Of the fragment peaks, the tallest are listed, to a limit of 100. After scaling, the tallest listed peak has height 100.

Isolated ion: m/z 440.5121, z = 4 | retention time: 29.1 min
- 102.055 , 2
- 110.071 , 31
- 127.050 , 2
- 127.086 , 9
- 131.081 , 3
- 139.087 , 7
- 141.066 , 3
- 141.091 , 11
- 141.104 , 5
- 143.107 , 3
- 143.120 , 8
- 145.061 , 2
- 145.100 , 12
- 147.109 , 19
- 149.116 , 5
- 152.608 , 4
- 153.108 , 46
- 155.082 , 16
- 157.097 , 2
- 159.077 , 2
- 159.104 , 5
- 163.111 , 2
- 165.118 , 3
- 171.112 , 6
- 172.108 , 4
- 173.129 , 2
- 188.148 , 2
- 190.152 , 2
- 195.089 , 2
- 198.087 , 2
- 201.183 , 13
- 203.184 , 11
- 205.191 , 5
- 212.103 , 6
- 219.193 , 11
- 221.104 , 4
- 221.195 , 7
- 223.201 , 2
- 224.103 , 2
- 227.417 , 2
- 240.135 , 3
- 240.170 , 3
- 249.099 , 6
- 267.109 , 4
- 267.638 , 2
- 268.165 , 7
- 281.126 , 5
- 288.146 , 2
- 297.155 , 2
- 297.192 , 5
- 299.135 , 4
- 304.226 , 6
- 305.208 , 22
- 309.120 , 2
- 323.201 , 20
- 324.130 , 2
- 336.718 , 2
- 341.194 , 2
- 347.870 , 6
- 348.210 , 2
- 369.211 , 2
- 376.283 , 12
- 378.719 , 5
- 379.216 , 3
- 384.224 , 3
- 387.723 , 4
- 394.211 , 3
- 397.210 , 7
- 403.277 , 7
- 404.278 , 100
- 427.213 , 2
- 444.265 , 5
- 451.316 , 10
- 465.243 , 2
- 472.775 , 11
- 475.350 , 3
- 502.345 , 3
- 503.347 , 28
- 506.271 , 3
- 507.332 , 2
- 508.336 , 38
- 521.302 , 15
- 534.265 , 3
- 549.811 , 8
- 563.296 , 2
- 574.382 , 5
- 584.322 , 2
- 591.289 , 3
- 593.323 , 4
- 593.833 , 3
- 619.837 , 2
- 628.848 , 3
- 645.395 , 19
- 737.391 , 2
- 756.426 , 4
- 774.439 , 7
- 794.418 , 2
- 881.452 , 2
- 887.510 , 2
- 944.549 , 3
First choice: (itraq8)-VVASGPGLEHGK(itraq8)
Probability correct: 0.99
Molecular formula: C64[13C]14H131N21[15N]2O22
Calculated monoisotopic mass: 1758.0249 Da
Share of listed intensity explained: 62%
Backbone bonds with an ion: 11 of 11
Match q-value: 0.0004
Residues the ladder does not order: none
Marked peaks: [(102.055, "immonium E"), (110.071, "immonium H"), (127.050, "internal-SG-H2O"), (127.086, "internal-GP-CO"), (131.081, "internal-AS-CO"), (141.066, "internal-AS-H2O"), (145.061, "internal-SG"), (155.082, "internal-GP"), (159.077, "internal-AS"), (171.112, "internal-VA"), (212.103, "internal-GPG"), (249.099, "internal-EH-H2O"), (267.109, "internal-EH"), (268.165, "internal-PGL"), (299.135, "internal-SGPG"), (305.208, "intact tag"), (323.201, "y3^2"), (324.130, "internal-EHG"), (347.870, "y7^3"), (376.283, "a1"), (378.719, "y4-H2O^2"), (387.723, "y4^2"), (397.210, "internal-PGLE"), (404.278, "b1"), (444.265, "y5^2"), (451.316, "y1"), (472.775, "y6^2"), (475.350, "a2"), (503.347, "b2"), (508.336, "y2"), (521.302, "y7^2"), (534.265, "internal-PGLEH"), (549.811, "y8^2"), (574.382, "b3"), (584.322, "y9-H2O^2"), (591.289, "internal-PGLEHG"), (593.323, "y9^2"), (619.837, "y10-H2O^2"), (628.848, "y10^2"), (645.395, "y3"), (756.426, "y4-H2O"), (774.439, "y4"), (887.510, "y5"), (944.549, "y6")]

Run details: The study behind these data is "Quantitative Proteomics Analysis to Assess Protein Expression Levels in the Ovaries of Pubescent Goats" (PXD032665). Species: Capra hircus. The sample: strain: Anhui white goat; material: ovary; itraq mix: prepubertal and pubertal ovaries. The digestion used trypsin. MS/MS acquired on Q Exactive HF.